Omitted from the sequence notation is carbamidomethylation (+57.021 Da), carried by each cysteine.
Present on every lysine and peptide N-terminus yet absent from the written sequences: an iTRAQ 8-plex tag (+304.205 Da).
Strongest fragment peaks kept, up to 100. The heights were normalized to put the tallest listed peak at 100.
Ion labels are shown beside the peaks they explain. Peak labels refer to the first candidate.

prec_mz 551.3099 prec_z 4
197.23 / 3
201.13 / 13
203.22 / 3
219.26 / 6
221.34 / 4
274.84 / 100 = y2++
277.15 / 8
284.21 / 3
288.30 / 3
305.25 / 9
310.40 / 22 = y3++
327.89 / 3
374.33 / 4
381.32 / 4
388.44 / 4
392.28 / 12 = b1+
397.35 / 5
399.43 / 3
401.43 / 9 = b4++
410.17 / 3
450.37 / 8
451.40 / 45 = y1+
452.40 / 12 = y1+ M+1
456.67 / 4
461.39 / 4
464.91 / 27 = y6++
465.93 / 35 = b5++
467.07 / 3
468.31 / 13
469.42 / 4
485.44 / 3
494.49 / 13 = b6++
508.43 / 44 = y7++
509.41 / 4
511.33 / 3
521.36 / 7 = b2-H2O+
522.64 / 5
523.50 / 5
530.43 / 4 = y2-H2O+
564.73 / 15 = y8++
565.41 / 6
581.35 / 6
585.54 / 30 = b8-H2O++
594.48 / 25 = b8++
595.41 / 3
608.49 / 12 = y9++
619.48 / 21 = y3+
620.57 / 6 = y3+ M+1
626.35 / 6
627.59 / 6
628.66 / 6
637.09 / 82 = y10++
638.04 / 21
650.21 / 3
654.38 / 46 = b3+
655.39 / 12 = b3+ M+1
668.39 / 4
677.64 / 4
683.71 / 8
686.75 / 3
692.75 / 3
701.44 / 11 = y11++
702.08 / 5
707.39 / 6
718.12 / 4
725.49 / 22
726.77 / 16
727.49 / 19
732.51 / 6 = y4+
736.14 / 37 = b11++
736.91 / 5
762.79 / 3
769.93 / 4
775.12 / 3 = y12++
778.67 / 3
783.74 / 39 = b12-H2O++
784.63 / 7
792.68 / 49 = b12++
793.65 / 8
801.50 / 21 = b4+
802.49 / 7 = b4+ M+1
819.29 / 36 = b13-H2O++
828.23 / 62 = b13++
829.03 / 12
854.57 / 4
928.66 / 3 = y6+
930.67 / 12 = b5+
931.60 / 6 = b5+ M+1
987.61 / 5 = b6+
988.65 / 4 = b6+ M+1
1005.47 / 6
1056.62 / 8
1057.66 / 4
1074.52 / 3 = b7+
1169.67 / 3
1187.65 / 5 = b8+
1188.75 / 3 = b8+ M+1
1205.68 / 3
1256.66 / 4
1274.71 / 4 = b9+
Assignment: SFDFEGSLSPVIAPK - secure
Elemental formula: C88[13C]14H160N22[15N]2O29
Calculated monoisotopic mass: 2201.2193 Da
Precursor mass error: -4.0 ppm
Explained intensity: 71%
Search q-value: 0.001
Protein match: Anaphase-promoting complex subunit 1 (Anapc1, A6HQ36)
Protein positions: 680-694
Stretches of unproven order: F2-D3, P10-V11

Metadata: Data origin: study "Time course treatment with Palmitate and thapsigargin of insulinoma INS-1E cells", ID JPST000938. The specimen is from Rattus rattus. The sample: material: INS-1E insulinoma cells; strain: INS-1E. Enzyme: trypsin. For these measurements the instrument was LTQ Orbitrap Velos and fragmentation was done by CID. Expect fragment mass errors of up to 0.5 m/z.